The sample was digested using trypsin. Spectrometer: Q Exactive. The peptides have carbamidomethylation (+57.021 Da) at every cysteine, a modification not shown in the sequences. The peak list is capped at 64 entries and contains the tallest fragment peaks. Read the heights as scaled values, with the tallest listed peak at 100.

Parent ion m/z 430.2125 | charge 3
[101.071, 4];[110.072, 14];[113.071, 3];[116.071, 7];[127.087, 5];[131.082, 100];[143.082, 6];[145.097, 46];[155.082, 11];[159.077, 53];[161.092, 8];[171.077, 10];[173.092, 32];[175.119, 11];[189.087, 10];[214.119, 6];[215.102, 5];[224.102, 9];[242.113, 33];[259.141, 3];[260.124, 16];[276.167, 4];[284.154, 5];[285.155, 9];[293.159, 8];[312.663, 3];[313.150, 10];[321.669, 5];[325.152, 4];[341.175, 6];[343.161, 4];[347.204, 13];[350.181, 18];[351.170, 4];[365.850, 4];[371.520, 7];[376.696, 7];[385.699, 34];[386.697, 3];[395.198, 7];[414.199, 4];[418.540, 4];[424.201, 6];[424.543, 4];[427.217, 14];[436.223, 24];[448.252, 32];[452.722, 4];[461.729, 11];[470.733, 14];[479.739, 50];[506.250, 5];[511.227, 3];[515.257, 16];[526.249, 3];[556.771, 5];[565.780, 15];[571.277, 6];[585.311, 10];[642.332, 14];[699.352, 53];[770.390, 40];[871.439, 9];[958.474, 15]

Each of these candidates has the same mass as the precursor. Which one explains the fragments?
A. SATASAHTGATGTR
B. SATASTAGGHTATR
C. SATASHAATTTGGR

B fits best.

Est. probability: 0.99
Annotation: 110.07 is H immonium; 131.08 is a2; 145.10 is internal AT-CO; 155.08 is internal AT-H2O; 159.08 is b2; 161.09 is internal ST-CO; 171.08 is internal ST-H2O; 173.09 is internal AT; 175.12 is y1; 189.09 is internal ST; 242.11 is b3-H2O; 259.14 is y2-NH3; 260.12 is b3; 276.17 is y2; 284.15 is y5-H2O^2+; 293.16 is y5^2+; 312.66 is y6-H2O^2+; 313.15 is b4-H2O; 321.67 is y6^2+; 341.18 is y7-H2O^2+; 347.20 is y3; 350.18 is y7^2+; 376.70 is y8-H2O^2+; 385.70 is y8^2+; 427.22 is y9-H2O^2+; 436.22 is y9^2+; 448.25 is y4; 470.73 is y10-H2O^2+; 479.74 is y10^2+; 506.25 is y11-H2O^2+; 515.26 is y11^2+; 556.77 is y12-H2O^2+; 565.78 is y12^2+; 585.31 is y5; 642.33 is y6; 699.35 is y7; 770.39 is y8; 871.44 is y9; 958.47 is y10